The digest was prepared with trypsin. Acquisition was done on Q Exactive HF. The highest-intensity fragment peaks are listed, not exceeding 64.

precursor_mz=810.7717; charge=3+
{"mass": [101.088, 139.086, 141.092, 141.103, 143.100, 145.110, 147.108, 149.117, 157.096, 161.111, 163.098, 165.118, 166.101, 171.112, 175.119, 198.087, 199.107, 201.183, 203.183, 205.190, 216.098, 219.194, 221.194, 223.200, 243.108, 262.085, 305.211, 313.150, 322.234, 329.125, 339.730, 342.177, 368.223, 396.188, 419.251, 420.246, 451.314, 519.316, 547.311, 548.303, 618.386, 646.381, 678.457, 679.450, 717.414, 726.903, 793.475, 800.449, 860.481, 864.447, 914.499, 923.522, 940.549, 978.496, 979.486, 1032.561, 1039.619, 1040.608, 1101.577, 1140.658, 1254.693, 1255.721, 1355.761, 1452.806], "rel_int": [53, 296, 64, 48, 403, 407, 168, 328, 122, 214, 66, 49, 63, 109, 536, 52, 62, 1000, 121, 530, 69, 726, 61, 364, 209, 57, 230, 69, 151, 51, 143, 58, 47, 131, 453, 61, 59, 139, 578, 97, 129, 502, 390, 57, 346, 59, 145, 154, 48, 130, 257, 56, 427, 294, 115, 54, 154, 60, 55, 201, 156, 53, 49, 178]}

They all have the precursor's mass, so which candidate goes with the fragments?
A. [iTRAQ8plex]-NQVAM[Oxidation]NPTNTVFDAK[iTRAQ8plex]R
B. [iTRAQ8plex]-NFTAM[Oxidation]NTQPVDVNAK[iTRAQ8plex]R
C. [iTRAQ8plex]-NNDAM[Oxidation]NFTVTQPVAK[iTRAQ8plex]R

It is A, [iTRAQ8plex]-NQVAM[Oxidation]NPTNTVFDAK[iTRAQ8plex]R.

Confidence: very high
What each peak is:
y1 175.119
y3 678.457
y3++ 339.730
y4 793.475
y5 940.549
y6 1039.619
y7 1140.658
y8 1254.693
y9 1355.761
y10 1452.806
y10++ 726.903
b1 419.251
b2 547.311
b3 646.381
b4 717.414
b5 864.447
b6 978.496
y5-NH3 923.522
b5-CH4SO 800.449
b6-CH4SO 914.499
a2 519.316
a3 618.386
internal VA 171.112
internal TN-H2O 198.087
internal PT 199.107
internal TN 216.098
internal M[Oxidation]N 262.085
internal NPT 313.150
tag ion 305.211